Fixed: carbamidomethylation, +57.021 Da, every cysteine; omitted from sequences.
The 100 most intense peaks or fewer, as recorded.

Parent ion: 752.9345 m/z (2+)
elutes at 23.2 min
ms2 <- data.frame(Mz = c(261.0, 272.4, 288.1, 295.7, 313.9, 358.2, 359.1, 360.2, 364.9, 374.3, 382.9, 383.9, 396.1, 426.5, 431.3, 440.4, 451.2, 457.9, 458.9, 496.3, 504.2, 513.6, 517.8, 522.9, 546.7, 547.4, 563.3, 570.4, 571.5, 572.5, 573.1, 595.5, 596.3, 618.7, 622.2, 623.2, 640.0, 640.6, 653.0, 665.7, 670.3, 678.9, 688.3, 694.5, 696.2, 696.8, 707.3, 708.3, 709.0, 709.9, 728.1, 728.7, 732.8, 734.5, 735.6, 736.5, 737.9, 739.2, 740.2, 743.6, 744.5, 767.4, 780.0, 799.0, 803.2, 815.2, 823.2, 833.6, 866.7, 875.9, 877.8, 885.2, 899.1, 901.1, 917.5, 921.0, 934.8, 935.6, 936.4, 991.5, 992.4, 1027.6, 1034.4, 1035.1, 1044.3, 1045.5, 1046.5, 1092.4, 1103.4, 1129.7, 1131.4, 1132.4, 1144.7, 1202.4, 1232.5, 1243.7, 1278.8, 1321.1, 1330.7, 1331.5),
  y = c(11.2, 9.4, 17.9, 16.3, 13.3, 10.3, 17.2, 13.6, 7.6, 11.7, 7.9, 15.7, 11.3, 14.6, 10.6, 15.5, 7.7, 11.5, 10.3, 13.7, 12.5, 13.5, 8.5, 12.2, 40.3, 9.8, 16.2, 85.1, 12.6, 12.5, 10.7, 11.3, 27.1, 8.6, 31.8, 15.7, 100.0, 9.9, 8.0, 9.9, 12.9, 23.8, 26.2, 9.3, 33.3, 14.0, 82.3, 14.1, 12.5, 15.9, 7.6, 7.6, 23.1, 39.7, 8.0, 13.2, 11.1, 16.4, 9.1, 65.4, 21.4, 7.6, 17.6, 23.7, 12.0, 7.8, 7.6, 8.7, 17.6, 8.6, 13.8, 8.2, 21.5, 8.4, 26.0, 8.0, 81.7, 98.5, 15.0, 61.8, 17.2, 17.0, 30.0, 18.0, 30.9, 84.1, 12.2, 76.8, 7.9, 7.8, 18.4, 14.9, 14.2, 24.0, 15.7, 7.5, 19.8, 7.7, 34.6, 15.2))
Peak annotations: y3 = 374.3 | y5 = 570.4 | y6 = 707.3 | y9 = 934.8 | y10 = 991.5 | y11 = 1092.4 | y11 2+ = 546.7 | y12 2+ = 596.3 | y13 = 1278.8 | y13 2+ = 640.0 | y14 2+ = 696.2 | b3 = 313.9 | b10 = 935.6 | b14 = 1330.7 | b5-H2O or y10 2+ = 496.3 | b10-H2O or y9-NH3 = 917.5 | p-H2O 2+ = 743.6 | y6 isotope = 708.3 | b10 isotope = 936.4 | y10 isotope = 992.4 | b14 isotope = 1331.5
Suggested sequence: IISVTGGGIHPVAQR 99%
Error: +1.5 ppm
Explained intensity: 44%
Bond coverage: 10 of 14
From protein: PTS system glucitol/sorbitol-specific IIC component (C8U37_11151, A0A2T5IJG2)
Protein positions: 29-43
Protein's organism: Trichococcus patagoniensis
Observed mass: 1503.854 Da

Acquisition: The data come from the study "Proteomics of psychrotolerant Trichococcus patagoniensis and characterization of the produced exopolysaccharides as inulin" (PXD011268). The sample was taken from Trichococcus patagoniensis. Sample conditions: strain: DSM 18806T; material: cells; treatment: growth at 30 °C; extract: French press lysate, in-gel tryptic digest; fraction: gel slice c. The protease here was trypsin. The instrument in this experiment was LTQ Orbitrap; ions were fragmented by CID. Fragment tolerance: 0.5 m/z.